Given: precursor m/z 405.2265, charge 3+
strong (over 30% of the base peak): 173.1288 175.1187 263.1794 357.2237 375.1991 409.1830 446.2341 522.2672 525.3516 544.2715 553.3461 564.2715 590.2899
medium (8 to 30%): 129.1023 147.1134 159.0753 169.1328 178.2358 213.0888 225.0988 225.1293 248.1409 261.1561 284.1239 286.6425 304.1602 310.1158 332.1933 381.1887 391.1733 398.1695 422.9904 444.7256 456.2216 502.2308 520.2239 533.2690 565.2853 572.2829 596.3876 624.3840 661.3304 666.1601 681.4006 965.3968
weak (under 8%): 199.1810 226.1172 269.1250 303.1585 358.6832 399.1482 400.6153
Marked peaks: {"y1 +R": 175.1187, "y2 +E": 304.1602, "y3 +A": 375.1991, "y4 +A": 446.2341, "y5 +S": 533.2690, "y6 +G": 590.2899, "y7 +A": 661.3304, "b3 +SLR": 357.2237, "b5 +PV": 553.3461, "b6 +A": 624.3840, "b7 +G": 681.4006, "y6-H2O": 572.2829, "y6-H2O^2": 286.6425, "a2": 173.1288, "a5": 525.3516, "a6": 596.3876, "internal-SA": 159.0753}
Interpretation: SLRPVAGSAAER
Assignment confidence: 99%
Other candidates: none found
Mods: none
Formula: C50H88N18O17
Intensity explained: 45%
Precursor neutral mass: 1212.658 Da
Order not shown by the fragments: S1-R3, P4-V5

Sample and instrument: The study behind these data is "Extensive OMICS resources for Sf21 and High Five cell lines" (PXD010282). The study covers Spodoptera frugiperda and Trichoplusia ni. Recorded for this sample: strain: High Five; material: cells; extract: tryptic peptides, high pH reversed-phase prefractionated; method: MaxQuant Andromeda peak list, HCD FTMS. Proteins were cut into peptides with trypsin. These are deconvoluted peaks, so an ion of higher charge, the precursor included, can appear at its 1+ m/z.